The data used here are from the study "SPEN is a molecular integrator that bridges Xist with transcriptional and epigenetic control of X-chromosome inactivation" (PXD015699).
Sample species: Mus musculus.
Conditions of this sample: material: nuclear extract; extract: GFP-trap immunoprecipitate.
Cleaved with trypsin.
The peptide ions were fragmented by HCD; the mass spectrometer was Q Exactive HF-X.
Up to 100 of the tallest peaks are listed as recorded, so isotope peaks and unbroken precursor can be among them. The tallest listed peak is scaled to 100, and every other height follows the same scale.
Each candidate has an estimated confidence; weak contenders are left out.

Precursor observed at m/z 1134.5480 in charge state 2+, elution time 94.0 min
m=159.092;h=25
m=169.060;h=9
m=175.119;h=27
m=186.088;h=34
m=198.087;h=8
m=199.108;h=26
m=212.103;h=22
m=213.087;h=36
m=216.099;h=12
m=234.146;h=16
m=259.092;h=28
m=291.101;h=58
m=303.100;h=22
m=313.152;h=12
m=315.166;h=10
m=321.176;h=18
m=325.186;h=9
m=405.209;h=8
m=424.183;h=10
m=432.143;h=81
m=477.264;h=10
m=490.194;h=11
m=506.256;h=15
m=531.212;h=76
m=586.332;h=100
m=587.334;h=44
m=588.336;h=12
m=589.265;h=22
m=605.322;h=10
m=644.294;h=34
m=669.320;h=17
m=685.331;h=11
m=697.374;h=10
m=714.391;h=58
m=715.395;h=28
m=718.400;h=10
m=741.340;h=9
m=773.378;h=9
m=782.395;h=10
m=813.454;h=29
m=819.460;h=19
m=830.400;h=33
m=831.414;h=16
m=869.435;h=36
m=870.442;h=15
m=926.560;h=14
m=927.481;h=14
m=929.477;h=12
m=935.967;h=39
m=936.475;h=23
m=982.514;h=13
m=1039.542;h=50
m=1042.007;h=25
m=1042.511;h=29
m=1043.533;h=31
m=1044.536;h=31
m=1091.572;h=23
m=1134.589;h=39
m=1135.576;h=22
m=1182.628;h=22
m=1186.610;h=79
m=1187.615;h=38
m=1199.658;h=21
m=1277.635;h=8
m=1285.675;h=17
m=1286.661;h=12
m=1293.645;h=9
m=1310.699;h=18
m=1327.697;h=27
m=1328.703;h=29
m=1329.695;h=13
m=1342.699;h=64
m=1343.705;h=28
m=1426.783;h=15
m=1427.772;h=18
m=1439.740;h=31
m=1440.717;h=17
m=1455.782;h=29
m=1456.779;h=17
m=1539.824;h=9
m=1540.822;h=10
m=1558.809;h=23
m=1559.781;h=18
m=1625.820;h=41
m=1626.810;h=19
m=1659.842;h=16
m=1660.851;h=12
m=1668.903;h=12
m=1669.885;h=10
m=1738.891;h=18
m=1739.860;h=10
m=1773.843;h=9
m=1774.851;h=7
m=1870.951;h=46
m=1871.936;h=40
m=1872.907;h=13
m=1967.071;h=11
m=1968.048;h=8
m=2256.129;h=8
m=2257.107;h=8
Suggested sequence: ANPDPNTCLGVFGLSLYTTER
Assignment confidence: near certain
Close rivals: -
Modifications: none
Monoisotopic mass: 2267.0892 Da
Share of listed intensity explained: 30%
Bond coverage: 14 of 20
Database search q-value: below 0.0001
Protein's organism: Mus musculus
Measured neutral mass: 2267.081 Da
Order not shown by the fragments: A1-N2, P3-D4, P5-N6, T7-C8, S15-L16, T19-E20
Fragment assignments: 175.119: y1, 405.209: y3, 506.256: y4, 669.320: y5, 869.435: y7, 982.514: y8, 1039.542: y9, 1186.610: y10, 1285.675: y11, 1342.699: y12, 1455.782: y13, 1659.842: y15, 1870.951: y17, 935.967: y17(2+), 1042.007: y19(2+), 186.088: b2, 169.060: b2-NH3, 313.152: internal PNT, 424.183: internal NPDP, 870.442: y7 isotope, 936.475: y17(2+) isotope, 1042.511: y19(2+) isotope, 1187.615: y10 isotope, 1343.705: y12 isotope, 1456.779: y13 isotope, 1660.851: y15 isotope